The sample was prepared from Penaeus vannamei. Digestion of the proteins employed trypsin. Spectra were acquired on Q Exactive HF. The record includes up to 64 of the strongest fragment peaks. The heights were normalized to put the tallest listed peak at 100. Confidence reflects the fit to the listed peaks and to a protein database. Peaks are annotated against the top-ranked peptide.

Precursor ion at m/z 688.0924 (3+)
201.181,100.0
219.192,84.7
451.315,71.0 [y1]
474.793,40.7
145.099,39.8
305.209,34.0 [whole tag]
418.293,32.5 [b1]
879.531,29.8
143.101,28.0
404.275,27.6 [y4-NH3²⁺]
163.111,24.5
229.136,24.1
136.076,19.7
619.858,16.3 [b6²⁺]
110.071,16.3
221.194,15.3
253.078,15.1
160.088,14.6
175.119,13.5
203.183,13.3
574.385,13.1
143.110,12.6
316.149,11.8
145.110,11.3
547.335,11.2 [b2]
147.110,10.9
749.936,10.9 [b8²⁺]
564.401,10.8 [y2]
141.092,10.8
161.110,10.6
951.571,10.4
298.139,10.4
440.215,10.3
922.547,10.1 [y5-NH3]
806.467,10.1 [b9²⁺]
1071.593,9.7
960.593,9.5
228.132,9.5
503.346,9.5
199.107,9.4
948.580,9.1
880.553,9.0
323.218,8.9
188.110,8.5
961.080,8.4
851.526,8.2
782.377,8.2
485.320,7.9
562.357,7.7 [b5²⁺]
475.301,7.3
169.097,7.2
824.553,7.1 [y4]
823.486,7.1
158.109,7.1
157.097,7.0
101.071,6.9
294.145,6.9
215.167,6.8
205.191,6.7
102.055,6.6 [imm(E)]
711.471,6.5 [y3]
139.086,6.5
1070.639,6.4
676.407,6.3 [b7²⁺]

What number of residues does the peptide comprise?
A total of 10 residues.

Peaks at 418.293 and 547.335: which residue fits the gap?
The difference is 129.042, which corresponds to glutamate (E), residue mass 129.043.

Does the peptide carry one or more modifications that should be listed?
Yes. On the peptide: an iTRAQ 8-plex tag on the N-terminus, an iTRAQ 8-plex tag on K5 and an iTRAQ 8-plex tag on K10.

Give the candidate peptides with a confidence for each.
1. (+304.21)-IESGK(+304.21)DLFIK(+304.21) - near certain